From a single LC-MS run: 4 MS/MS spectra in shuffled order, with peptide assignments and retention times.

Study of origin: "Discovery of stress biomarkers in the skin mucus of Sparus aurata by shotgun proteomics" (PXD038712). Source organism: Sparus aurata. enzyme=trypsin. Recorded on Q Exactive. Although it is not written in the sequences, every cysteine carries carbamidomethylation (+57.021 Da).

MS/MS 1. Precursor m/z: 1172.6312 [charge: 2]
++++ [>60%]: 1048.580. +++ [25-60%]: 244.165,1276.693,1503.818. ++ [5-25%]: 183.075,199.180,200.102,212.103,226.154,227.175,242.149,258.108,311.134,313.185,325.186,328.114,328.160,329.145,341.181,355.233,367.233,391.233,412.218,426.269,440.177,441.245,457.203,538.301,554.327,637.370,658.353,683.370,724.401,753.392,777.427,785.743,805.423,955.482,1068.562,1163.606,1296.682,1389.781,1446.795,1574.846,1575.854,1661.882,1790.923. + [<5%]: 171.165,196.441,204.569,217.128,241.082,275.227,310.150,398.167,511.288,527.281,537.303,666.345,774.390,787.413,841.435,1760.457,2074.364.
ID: LLQAQESAGGILDPNLSVFFPK [0.99]
Annotated peaks: 1048.580 [y(9)] | 1276.693 [y(11)] | 244.165 [y(2)] | 1503.818 [y(14)] | 1163.606 [y(10)] | 355.233 [b(3)] | 1661.882 [y(16)] | 724.401 [y(6)] | 538.301 [y(4)] | 242.149 [internal LQ] | 199.180 [a(2)] | 311.134 [internal AQE-H2O] | 426.269 [b(4)] | 325.186 [internal PNL] | 258.108 [internal QE] | 1446.795 [y(13)] | 391.233 [y(3)] | 200.102 [internal QA] | 637.370 [y(5)] | 1575.854 [y(15)+i] | 227.175 [b(2)] | 328.160 [internal QAQ] | 1389.781 [y(12)] | 1790.923 [y(17)] | 1574.846 [y(15)] | 554.327 [b(5)] | 212.103 [internal PN] | 226.154 [y(2)-H2O] | 329.145 [internal AQE] | 658.353 [internal PNLSVF] | 955.482 [b(10)] | 412.218 [internal PNLS] | 1068.562 [b(11)] | 683.370 [b(6)] | 441.245 [internal LQAQ] | 313.185 [internal LQA] | 457.203 [internal QAQE] | 1296.682 [b(13)] | 666.345 [b(6)-NH3] | 537.303 [b(5)-NH3] | 511.288 [internal PNLSV] | 841.435 [b(8)]
Eluted at 143.5 min

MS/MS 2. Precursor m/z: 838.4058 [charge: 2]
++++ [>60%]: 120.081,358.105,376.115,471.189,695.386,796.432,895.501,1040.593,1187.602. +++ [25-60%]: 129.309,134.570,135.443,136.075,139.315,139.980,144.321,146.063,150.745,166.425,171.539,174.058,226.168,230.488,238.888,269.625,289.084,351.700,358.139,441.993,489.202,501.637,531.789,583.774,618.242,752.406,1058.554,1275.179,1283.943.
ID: (ac)-MDSLEYVTPYLFR [0.99]
Annotated peaks: 895.501 [y(7)] | 358.105 [b(3)-H2O] | 796.432 [y(6)] | 1187.602 [y(9)] | 120.081 [Imm-F] | 376.115 [b(3)] | 695.386 [y(5)] | 471.189 [b(4)-H2O] | 289.084 [b(2)] | 1058.554 [y(8)] | 174.058 [b(1)] | 618.242 [b(5)] | 136.075 [Imm-Y] | 489.202 [b(4)] | 146.063 [a(1)]
Eluted at 150.6 min

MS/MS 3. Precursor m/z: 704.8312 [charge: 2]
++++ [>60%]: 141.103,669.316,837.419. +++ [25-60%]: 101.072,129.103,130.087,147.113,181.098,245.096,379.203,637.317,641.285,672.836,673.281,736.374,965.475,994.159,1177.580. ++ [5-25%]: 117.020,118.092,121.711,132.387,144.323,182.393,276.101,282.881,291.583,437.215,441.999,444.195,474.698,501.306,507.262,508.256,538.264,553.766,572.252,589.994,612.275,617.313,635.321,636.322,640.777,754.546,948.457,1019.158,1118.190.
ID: APM(ox)QQTTQQTMK [0.99]
Annotated peaks: 837.419 [y(7)] | 669.316 [y(11)^2] | 141.103 [a(2)] | 147.113 [y(1)] | 379.203 [y(3)] | 129.103 [y(1)-H2O] | 736.374 [y(6)] | 672.836 [precursor-CH4SO^2] | 245.096 [internal PM(ox)] | 101.072 [Imm-Q] | 637.317 [y(11)-CH4SO^2] | 965.475 [y(8)] | 130.087 [y(1)-NH3] | 572.252 [b(5)] | 948.457 [y(8)-NH3] | 276.101 [internal M(ox)Q] | 538.264 [y(9)-H2O^2] | 507.262 [y(4)] | 508.256 [b(5)-CH4SO] | 612.275 [y(10)-NH3^2] | 444.195 [b(4)] | 635.321 [y(5)] | 617.313 [y(5)-H2O]
Eluted at 18.5 min

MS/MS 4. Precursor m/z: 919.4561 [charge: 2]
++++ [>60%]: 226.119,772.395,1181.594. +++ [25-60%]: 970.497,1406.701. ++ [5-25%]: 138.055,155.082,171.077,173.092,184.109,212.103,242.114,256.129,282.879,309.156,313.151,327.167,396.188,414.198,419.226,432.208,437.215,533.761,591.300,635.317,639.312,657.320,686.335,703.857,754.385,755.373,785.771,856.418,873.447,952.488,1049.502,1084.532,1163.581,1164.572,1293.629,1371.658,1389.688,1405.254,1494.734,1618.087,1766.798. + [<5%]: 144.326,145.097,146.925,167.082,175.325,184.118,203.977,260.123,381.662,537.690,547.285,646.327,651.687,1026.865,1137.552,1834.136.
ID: ATATSPQPNPTPQQNGTK [0.99]
Annotated peaks: 1181.594 [y(11)] | 772.395 [y(7)] | 226.119 [b(3)-H2O] | 970.497 [y(9)] | 1406.701 [y(13)] | 414.198 [b(5)-H2O] | 1164.572 [y(11)-NH3] | 155.082 [b(2)-H2O] | 703.857 [y(13)^2] | 755.373 [y(7)-NH3] | 591.300 [y(11)^2] | 313.151 [internal SPQ] | 432.208 [b(5)] | 437.215 [internal PQPN] | 419.226 [y(4)] | 212.103 [internal PN] | 242.114 [internal ATS-H2O] | 173.092 [b(2)] | 856.418 [y(8)-NH3] | 639.312 [b(7)-H2O] | 327.167 [b(4)-H2O] | 873.447 [y(8)] | 657.320 [b(7)] | 184.109 [internal PN-CO] | 754.385 [b(8)] | 635.317 [internal PQPNPT] | 1084.532 [y(10)] | 1389.688 [y(13)-NH3] | 533.761 [y(10)-H2O^2] | 1163.581 [b(12)] | 309.156 [internal PNP] | 952.488 [y(9)-H2O] | 1049.502 [b(11)-NH3] | 547.285 [y(5)] | 145.097 [a(2)] | 260.123 [internal ATS] | 646.327 [y(12)-H2O^2]
Eluted at 19.6 min